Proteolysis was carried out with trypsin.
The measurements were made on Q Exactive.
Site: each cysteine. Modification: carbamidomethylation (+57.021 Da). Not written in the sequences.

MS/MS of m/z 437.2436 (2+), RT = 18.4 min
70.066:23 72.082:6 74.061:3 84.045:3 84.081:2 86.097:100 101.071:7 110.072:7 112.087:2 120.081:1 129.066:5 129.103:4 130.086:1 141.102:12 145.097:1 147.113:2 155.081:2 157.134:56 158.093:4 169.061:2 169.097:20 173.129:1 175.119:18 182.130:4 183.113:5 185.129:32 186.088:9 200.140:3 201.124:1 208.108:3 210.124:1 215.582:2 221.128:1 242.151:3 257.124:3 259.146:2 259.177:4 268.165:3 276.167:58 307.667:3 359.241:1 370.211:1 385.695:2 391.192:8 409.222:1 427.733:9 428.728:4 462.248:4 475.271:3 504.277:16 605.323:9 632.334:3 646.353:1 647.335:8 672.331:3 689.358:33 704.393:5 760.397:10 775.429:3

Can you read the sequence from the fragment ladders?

Precursor record: m/z 437.2436 | charge 2+ | neutral mass 872.473 Da.

y ladder as read from the C-terminus, with water plus a proton (19.018) as the base:
y1 175.119: +156.101 = R
y2 276.167: +101.048 = T
y3 391.192: +115.025 = D
y4 504.277: +113.085 = L/I
y5 632.334: +128.057 = Q
y6 689.358: +57.024 = G
y7 760.397: +71.039 = A
MH+ exceeds the last y ion by 113.08, corresponding to L/I

b ladder, read from the N-terminal end, beginning with a proton (1.007):
b2 185.129: +184.122 = possibly A + L/I
b3 242.151: +57.022 = G
b4 370.211: +128.060 = Q

The spectrum is assigned to LAGQIDTR, calculated mass 872.472 Da. The steps do not tell L from I, so the letters chosen there are not shown by the ladders.

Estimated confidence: very high
Annotated peaks: 175.12 (y1) | 276.17 (y2) | 391.19 (y3) | 504.28 (y4) | 632.33 (y5) | 689.36 (y6) | 760.40 (y7) | 185.13 (b2) | 242.15 (b3) | 370.21 (b4) | 158.09 (y1-NH3) | 307.67 (y5-H2O^2+) | 672.33 (y6-NH3) | 157.13 (a2) | 428.73 (prec-NH3^2+) | 129.07 (internal-AG) | 186.09 (internal-GQ) | 257.12 (internal-AGQ) | 74.06 (imm. T) | 84.05 (imm. Q-NH3) | 86.10 (imm. L/I) | 101.07 (imm. Q) | 112.09 (imm. R-NH3)